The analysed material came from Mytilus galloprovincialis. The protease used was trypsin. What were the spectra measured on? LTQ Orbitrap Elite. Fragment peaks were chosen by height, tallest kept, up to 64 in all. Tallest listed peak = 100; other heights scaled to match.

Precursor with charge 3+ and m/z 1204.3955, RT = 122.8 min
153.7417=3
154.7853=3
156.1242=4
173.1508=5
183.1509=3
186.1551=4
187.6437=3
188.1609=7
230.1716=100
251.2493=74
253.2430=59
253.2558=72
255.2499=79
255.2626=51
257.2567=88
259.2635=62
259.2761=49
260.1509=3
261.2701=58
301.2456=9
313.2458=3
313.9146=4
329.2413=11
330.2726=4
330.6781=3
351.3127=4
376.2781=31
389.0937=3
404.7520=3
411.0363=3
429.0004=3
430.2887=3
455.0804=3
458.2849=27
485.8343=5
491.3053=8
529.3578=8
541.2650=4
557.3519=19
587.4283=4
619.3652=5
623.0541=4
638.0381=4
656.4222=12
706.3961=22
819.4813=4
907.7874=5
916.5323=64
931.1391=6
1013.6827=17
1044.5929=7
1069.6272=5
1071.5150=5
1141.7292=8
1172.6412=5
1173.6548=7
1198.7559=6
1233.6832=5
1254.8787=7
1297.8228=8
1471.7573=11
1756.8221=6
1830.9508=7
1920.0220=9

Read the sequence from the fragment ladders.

Precursor: m/z 1204.3955; charge: 3+; neutral mass: 3610.165 Da.

The y series goes from the C-terminus, and its starting value is water plus a proton (19.018):
y1 376.2781: +357.2603 = K(+229.16)
y2 491.3053: +115.0272 = D
y3 619.3652: +128.0599 = Q
y4 706.3961: +87.0309 = S
y5 819.4813: +113.0852 = L/I
y6 916.5323: +97.0510 = P
y7 1044.5929: +128.0606 = Q
y8 1172.6412: +128.0483 = Q
y 1471.7573: +299.1161 = unidentified residues
How far from the last y ion to MH+? 2139.41 = unidentified residues

Stepping through the b ions from the N-terminus, beginning from a proton (1.007):
b1 329.2413: +328.2340 = V with the terminal +229.16
b2 458.2849: +129.0436 = E
b3 557.3519: +99.0670 = V
b4 656.4222: +99.0703 = V
b5 1013.6827: +357.2605 = K(+229.16)
b6 1141.7292: +128.0465 = Q
b7 1198.7559: +57.0267 = G
b8 1297.8228: +99.0669 = V

Between the cleavages of b 1297.8228 and y 1471.7573, by the precursor mass: 842.60 = unidentified residues

These singly charged ions give only part of the sequence: [TMT6plex]-VEVVK[TMT6plex]QGV[842.60][299.1161]QQPLSQDK[TMT6plex]. Each L may be isoleucine.

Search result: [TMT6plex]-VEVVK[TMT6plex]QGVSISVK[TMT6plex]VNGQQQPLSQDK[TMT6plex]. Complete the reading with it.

SISVK[TMT6plex]V weighs 842.543, for the gap of 842.60.
NGQ weighs 299.123, for the gap of 299.1161.
Calculated mass 3610.123 Da; observed 3610.165 Da.

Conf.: 0.99
Annotation: cleaved tag (230.1716), a1 (301.2456), b1 (329.2413), y1 (376.2781), a2 (430.2887), b2 (458.2849), y2 (491.3053), a3 (529.3578), int. PLSQD (541.2650), b3 (557.3519), y3 (619.3652), b4 (656.4222), y4 (706.3961), y5 (819.4813), y6 (916.5323), b5 (1013.6827), y7 (1044.5929), b6 (1141.7292), y8 (1172.6412), y8 isotope (1173.6548), b7 (1198.7559), b8 (1297.8228), y11 (1471.7573)